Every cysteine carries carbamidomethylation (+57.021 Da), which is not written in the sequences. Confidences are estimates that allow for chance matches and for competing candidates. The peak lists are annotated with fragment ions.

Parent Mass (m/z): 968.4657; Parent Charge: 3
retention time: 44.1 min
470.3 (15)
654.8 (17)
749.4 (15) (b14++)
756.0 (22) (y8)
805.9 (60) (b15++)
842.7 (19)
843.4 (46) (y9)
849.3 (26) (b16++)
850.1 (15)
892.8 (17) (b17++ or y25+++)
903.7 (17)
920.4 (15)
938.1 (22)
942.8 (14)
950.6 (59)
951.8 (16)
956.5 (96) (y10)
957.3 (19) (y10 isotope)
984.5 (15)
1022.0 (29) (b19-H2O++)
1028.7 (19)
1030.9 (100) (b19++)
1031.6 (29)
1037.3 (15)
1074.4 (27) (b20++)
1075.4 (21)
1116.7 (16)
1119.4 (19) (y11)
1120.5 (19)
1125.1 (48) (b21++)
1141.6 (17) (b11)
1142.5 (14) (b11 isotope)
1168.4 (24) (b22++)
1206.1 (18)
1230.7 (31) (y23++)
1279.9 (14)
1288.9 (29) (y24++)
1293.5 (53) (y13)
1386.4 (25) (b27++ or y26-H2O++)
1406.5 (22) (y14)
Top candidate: GGNVS[Formyl]IKDNDLKDILSSYLSTSSSSSSN (moderate)

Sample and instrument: The material is from Lactiplantibacillus plantarum WCFS1. Cleaved with trypsin. Acquisition: CID on LTQ Orbitrap. Fragment m/z values are accurate only to about 0.5.